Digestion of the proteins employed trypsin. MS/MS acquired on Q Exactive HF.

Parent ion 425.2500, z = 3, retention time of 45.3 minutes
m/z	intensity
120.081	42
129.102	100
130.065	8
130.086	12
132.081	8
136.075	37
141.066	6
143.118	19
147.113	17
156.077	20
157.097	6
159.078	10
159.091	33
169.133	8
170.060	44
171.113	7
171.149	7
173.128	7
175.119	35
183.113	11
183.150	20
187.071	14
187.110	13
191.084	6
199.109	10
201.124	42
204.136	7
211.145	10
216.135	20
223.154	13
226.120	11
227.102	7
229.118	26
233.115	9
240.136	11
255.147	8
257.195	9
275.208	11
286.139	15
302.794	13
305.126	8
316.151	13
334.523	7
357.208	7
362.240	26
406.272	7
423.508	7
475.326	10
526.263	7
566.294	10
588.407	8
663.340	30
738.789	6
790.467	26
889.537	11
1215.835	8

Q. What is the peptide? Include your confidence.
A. VEGVVSDLISKK 0.99

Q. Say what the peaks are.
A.
m/z 129.102: y1-H2O
m/z 130.086: y1-NH3
m/z 147.113: y1
m/z 201.124: a2
m/z 229.118: b2
m/z 275.208: y2
m/z 286.139: b3
m/z 316.151: int SDL
m/z 362.240: y3
m/z 475.326: y4
m/z 588.407: y5
m/z 790.467: y7
m/z 889.537: y8

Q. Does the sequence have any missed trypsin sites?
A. Yes; the enzyme missed 1, after K11.

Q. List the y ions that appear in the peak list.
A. y1, y2, y3, y4, y5, y7 and y8.

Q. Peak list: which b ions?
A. b2 and b3.